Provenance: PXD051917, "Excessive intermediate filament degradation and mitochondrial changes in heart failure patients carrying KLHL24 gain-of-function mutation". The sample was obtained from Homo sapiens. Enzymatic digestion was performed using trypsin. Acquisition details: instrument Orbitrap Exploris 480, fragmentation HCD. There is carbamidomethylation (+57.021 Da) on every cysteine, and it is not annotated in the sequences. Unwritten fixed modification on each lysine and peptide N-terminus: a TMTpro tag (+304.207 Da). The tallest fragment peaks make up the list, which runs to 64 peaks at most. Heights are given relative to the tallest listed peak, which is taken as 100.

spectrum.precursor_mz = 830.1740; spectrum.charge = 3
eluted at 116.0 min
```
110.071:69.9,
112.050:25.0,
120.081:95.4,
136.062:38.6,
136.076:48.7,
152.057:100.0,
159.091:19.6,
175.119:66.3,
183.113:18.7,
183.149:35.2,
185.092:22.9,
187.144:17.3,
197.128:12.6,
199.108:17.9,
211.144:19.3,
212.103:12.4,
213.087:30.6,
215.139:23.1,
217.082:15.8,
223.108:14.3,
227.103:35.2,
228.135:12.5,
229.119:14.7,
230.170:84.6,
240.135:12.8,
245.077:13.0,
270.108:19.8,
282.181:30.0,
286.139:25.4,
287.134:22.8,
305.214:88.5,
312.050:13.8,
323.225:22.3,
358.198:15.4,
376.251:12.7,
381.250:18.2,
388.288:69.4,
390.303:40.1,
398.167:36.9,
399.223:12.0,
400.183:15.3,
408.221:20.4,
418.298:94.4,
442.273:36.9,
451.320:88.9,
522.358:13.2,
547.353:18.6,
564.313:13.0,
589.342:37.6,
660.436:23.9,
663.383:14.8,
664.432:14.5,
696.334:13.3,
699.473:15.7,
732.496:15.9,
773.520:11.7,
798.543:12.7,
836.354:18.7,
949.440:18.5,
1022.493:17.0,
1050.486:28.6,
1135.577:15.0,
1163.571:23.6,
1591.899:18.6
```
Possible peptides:
- LPLAVVGSNTIIEVNGKR: good, 90%
Modifications: only the fixed ones; Elemental formula: C99[13C]14H196N26[15N]4O31; From protein: Septin-7 (SEPTIN7, Q16181); Location: 244-261; Taxon: Homo sapiens; Precursor neutral mass: 2487.500 Da; Residues the ladder does not order: P2-A4, G7-N15, G16-K17
Interpreted peaks:
m/z 175.119: y1
m/z 664.432: y3
m/z 1591.899: y12
m/z 418.298: b1
m/z 699.473: b4
m/z 798.543: b5
m/z 390.303: a1
m/z 305.214: whole tag